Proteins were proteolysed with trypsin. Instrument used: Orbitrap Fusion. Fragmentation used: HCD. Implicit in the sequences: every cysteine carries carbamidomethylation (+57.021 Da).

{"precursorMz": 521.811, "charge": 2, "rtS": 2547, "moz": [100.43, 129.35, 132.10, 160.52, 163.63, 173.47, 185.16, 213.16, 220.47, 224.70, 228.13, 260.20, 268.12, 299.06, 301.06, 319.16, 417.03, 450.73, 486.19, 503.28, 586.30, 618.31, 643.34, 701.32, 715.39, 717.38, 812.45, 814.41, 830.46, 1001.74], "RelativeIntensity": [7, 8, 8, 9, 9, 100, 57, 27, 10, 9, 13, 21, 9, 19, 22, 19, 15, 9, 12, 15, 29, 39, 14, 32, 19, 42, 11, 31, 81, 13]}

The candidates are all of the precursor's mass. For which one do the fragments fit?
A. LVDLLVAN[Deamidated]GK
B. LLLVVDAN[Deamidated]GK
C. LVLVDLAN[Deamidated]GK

Answer: C

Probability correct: 90%
Peak labels: 185.16 is a2; 213.16 is b2; 319.16 is y3; 503.28 is y5; 618.31 is y6; 717.38 is y7; 812.45 is y8-18; 830.46 is y8